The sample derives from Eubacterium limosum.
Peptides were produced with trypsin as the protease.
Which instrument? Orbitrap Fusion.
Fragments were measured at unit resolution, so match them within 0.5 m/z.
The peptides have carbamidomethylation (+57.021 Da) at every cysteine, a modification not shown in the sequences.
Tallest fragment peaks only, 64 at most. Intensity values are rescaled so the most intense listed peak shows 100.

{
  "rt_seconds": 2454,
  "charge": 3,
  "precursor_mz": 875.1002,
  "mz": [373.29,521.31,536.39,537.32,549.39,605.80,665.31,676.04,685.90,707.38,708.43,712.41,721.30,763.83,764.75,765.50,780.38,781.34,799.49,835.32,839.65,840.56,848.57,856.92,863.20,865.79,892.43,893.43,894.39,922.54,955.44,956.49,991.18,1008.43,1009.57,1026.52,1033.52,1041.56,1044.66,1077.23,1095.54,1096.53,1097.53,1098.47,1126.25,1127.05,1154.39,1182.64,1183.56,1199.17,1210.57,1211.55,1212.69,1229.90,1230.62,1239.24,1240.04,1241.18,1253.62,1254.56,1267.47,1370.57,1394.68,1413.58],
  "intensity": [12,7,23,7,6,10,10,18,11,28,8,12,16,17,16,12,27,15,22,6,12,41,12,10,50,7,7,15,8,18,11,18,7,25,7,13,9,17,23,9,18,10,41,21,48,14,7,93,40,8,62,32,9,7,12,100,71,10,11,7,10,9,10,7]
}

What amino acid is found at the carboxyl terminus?
K, that is, lysine.

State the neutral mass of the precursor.
A neutral mass of 2622.279 Da follows from (m/z − 1.00728) × 3.

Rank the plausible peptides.
LLDEAGLQDAAICASSDLDEYLIK (prob. 0.99)

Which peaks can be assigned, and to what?
y3 373.29 | y4 536.39 | y5 665.31 | y6 780.38 | y7 893.43 | y8 1008.43 | y9 1095.54 | y11 1253.62 | y12 1413.58 | y12^2 707.38 | y13^2 763.83 | y15^2 835.32 | y16^2 892.43 | y17^2 956.49 | y19^2 1041.56 | y20^2 1077.23 | y22^2 1199.17 | b7 712.41 | b8 840.56 | b9 955.44 | b10 1026.52 | b11 1097.53 | b11^2 549.39 | b12 1210.57 | b12^2 605.80 | b13 1370.57 | b13^2 685.90 | b14^2 721.30 | b17^2 865.79 | b18^2 922.54 | b20^2 1044.66 | b21^2 1126.25 | b23^2 1239.24 | b17-H2O^2 856.92 | y14^2 or b16-H2O^2 799.49 | y10 or b22^2 1182.64 | y4+i 537.32 | y6+i 781.34 | y7+i 894.39 | y8+i 1009.57 | y9+i 1096.53 | b11+i 1098.47 | b12+i 1211.55 | y11+i 1254.56

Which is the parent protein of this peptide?
Nicotinate phosphoribosyltransferase (PTZ04_17295, A0ABT5UT06), residues 280 to 303; it is shared, with other genes numbering 1.

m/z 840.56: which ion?
The ion b8 accounts for m/z 840.56: the first 8 residues (LLDEAGLQ), charge 1+.

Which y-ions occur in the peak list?
y3, y4, y5, y6, y7, y8, y9, y11, y12, y13, y15, y16, y17, y19, y20 and y22.

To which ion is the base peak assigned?
mz=1239.24; ion=b23^2; description=the first 23 residues (LLDEAGLQDAAICASSDLDEYLI), charge 2+